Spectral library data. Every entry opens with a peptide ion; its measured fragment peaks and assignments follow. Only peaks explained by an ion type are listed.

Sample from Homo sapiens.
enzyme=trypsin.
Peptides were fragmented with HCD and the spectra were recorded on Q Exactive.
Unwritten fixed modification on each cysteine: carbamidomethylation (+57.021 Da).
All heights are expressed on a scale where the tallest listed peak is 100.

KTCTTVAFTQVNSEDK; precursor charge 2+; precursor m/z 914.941
<pre>
129.1021[99] (y1-H2O+)
130.0862[18] (y1-NH3+)
147.1125[22] (y1+)
230.1498[18] (b2+)
262.0851[24] (int. TC)
262.1396[44] (y2+)
363.1324[14] (int. TCT)
478.2135[42] (y4+)
574.2643[13] (b5-H2O+)
575.2280[13] (y5-NH3+)
592.2552[86] (y5+)
663.3524[18] (a6+)
673.3311[28] (b6-H2O+)
691.3347[69] (b6+)
744.3691[13] (b7-H2O+)
762.3775[36] (b7+)
802.3568[14] (y7-NH3+)
819.3800[31] (y7+)
905.9319[37] (prec-H2O++)
906.4291[46] (prec-NH3++)
909.4478[32] (b8+)
920.4293[74] (y8+)
1010.4999[16] (b9+)
1067.4969[100] (y9+)
1120.5316[17] (b10-H2O+)
1121.5140[16] (b10-NH3+)
1237.6084[92] (b11+)
1338.6523[61] (y12+)
1351.6591[12] (b12+)
1439.7006[48] (y13+)
1599.7332[44] (y14+)
1682.7606[18] (b15+)
1700.7734[39] (y15+)
</pre>
Posterior probability: 0.99

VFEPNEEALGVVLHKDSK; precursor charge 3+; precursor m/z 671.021
<pre>
110.0714[7] (imm(H))
120.0808[65] (imm(F))
129.1020[11] (y1-H2O+)
212.1028[15] (int. PN)
219.1489[100] (a2+)
234.1446[26] (y2+)
244.0927[9] (int. NE)
247.1438[65] (b2+)
249.1228[8] (int. FE-CO)
277.1180[11] (int. FE)
323.1344[9] (int. EPN-H2O)
341.1451[13] (int. EPN)
349.1715[9] (y3+)
376.1863[8] (b3+)
470.1874[11] (int. EPNE)
477.2663[12] (y4+)
541.2240[11] (int. PNEEA)
545.9608[14] (y15+++)
614.3248[24] (y5+)
727.4080[21] (y6+)
769.9106[10] (y14++)
809.4322[11] (y15-H2O++)
818.4372[83] (y15++)
826.4755[22] (y7+)
873.9523[25] (y16-H2O++)
882.9582[10] (y16++)
925.5451[8] (y8+)
982.5651[42] (y9+)
1069.4832[7] (b10-NH3+)
1095.6500[22] (y10+)
1166.6870[18] (y11+)
1295.7303[12] (y12+)
</pre>
Posterior probability: 0.99